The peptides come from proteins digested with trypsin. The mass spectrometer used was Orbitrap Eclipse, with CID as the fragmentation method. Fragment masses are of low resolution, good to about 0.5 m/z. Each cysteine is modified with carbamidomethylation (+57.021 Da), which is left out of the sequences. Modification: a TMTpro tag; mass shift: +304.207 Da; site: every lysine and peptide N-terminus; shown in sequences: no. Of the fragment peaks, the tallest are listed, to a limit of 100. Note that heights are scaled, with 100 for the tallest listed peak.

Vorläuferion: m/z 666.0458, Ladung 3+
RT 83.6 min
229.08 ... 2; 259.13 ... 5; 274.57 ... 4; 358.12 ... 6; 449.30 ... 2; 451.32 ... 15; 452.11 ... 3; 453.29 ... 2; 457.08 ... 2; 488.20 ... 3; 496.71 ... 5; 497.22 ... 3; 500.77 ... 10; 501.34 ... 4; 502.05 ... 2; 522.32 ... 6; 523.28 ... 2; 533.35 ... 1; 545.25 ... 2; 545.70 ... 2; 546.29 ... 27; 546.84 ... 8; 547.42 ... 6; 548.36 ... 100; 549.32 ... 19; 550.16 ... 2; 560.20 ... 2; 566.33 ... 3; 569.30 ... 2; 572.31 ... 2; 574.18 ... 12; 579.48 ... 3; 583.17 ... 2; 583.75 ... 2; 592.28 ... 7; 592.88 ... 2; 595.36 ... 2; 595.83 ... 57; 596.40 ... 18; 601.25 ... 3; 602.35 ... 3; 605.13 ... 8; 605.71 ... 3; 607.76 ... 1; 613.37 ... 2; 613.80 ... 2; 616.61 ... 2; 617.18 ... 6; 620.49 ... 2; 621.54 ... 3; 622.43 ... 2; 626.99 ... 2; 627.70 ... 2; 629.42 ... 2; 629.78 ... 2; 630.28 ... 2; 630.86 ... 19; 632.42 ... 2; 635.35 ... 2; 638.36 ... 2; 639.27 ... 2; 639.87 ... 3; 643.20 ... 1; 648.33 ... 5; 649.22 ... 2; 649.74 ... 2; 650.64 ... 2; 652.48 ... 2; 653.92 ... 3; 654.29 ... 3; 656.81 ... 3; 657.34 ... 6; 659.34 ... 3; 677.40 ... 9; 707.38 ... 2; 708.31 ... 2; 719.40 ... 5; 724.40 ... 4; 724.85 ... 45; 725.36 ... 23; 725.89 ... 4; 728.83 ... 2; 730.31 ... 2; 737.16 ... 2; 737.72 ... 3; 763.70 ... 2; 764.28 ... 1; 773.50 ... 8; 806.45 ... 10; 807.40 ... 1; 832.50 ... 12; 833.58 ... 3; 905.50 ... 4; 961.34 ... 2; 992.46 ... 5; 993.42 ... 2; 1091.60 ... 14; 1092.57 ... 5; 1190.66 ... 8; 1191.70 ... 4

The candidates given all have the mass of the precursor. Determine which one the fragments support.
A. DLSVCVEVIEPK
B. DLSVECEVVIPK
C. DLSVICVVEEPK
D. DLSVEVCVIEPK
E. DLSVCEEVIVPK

Best fit: C
Matched b and y ions: 8 for A, 7 for B, 16 for C, 8 for D and 7 for E.

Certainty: 0.99
Fragment ions: y1 = 451.32, b7++ = 546.29, y2 = 548.36, y2 iso1 = 549.32, b8++ = 595.83, b3-H2O = 602.35, b3 = 620.49, y3 = 677.40, b4 = 719.40, b10++ = 724.85, b11++ = 773.50, y4 = 806.45, y4 iso1 = 807.40, b5 = 832.50, b5 iso1 = 833.58, y5 = 905.50, b6 = 992.46, b6 iso1 = 993.42, b7 = 1091.60, b7 iso1 = 1092.57, b8 = 1190.66, b8 iso1 = 1191.70